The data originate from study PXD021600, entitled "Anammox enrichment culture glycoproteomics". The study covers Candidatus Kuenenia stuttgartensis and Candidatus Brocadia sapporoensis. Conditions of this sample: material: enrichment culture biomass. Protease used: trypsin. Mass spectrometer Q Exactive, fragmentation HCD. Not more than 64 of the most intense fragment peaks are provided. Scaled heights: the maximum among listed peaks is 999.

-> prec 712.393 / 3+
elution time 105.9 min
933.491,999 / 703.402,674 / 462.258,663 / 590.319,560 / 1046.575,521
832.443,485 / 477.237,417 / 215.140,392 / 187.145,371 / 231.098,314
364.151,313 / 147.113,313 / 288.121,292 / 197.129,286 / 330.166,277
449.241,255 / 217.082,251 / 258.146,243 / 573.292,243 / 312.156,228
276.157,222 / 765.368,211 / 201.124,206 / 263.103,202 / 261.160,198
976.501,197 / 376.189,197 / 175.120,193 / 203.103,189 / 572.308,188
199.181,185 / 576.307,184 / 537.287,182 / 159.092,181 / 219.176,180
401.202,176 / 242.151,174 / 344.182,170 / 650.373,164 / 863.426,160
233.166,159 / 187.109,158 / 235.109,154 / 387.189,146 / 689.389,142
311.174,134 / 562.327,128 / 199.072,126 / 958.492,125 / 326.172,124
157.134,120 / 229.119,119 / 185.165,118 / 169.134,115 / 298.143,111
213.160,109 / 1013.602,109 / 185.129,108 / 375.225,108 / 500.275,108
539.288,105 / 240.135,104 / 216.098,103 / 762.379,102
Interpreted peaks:
mz,ion
933.491,y8
703.402,y6
462.258,y4
590.319,b5
1046.575,y9
832.443,y7
477.237,b4
215.140,b2
187.145,a2
231.098,internal-TE
364.151,internal-TDF
147.113,y1
288.121,internal-SEA
197.129,b2-H2O
330.166,b3
449.241,a4
217.082,internal-TD
258.146,y2-H2O
573.292,y5-NH3
312.156,b3-H2O
276.157,y2
201.124,internal-VE-CO
263.103,internal-DF
261.160,internal-FI
976.501,b9
376.189,internal-DFI
203.103,internal-TE-CO
572.308,b5-H2O
401.202,internal-SEAI
242.151,internal-IQ
344.182,internal-ITE
233.166,internal-FI-CO
187.109,internal-VS
235.109,internal-DF-CO
387.189,internal-VSEA
689.389,b6
562.327,a5
199.072,internal-TD-H2O
958.492,b9-H2O
326.172,internal-ITE-H2O
157.134,internal-AI-CO
229.119,internal-VE
185.165,internal-IV-CO
213.160,internal-IV
185.129,internal-AI
375.225,y3
216.098,internal-QS
Top candidate: LTDFIVSEAIITEIQSVEK (99%)
Mods: none
Molecular formula: C96H159N21O33
Calculated mass: 2134.1409 Da
Explained intensity: 83%
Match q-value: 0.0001
From protein: PTS EIIA type-2 domain-containing protein (ptsN_3, A0A2C9CFF5)
Location: 3-21
Taxon: Kuenenia stuttgartiensis
Order taken from the database: L1-T2, S7-A9, I14-Q15